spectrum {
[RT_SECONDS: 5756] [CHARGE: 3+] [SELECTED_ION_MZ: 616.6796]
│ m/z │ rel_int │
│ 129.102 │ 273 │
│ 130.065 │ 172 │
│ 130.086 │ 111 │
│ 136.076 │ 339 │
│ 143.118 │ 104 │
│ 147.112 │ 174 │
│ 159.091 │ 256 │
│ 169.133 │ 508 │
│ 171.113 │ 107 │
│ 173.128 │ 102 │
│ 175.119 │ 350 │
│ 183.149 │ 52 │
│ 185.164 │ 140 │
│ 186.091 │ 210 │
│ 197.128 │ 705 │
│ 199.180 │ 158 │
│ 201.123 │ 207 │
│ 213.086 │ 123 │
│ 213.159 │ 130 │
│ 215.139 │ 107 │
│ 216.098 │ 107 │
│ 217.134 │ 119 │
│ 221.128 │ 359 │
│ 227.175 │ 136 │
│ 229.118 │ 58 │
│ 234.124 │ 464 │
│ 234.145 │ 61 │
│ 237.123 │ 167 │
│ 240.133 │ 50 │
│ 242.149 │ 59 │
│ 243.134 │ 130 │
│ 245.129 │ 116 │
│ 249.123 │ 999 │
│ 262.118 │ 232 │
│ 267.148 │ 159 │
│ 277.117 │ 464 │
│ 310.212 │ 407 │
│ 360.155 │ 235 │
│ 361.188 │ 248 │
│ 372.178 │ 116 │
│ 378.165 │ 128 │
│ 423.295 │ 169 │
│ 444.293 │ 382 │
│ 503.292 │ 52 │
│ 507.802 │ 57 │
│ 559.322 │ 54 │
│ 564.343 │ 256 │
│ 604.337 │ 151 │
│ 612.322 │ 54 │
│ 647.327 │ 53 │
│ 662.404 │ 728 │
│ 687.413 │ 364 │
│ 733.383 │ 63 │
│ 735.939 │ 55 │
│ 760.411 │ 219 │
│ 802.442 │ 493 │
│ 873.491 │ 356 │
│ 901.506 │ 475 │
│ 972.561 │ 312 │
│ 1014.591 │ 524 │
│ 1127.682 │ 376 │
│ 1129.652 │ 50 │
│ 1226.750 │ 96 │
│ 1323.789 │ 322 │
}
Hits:
#1 FETFPVILVDKDGIVR, very high, 99%
Mods: none; Precursor mass error: -1.3 ppm; Share of listed intensity explained: 62%; From protein: Photosystem II CP47 reaction center protein (psbB, G9FIA1); Protein's organism: Phaeocystis antarctica; Neutral mass: 1847.017 Da; Peptide ends: one end was not made by the enzyme; Order taken from the database: F1-E2, G13-V15
Annotated peaks: 175.12 (y1 +R) | 444.29 (y4 +GIV) | 559.32 (y5 +D) | 687.41 (y6 +K) | 802.44 (y7 +D) | 901.51 (y8 +V) | 1014.59 (y9 +L) | 507.80 (y9^2) | 1127.68 (y10 +I) | 564.34 (y10^2) | 1226.75 (y11 +V) | 1323.79 (y12 +P) | 662.40 (y12^2) | 735.94 (y13^2 +F) | 277.12 (b2 +FE) | 378.17 (b3 +T) | 360.16 (b3-H2O) | 249.12 (a2) | 143.12 (internal GI-CO) | 169.13 (internal PV-CO) | 171.11 (internal GI) | 185.16 (internal VI-CO) | 197.13 (internal PV) | 199.18 (internal IL-CO) | 213.16 (internal VI) | 217.13 (internal FP-CO) | 227.18 (internal IL) | 245.13 (internal FP) | 310.21 (internal PVI) | 423.30 (internal PVIL)

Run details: The biological source of the sample is Phaeocystis antarctica. Digest: trypsin. Measured on Q Exactive.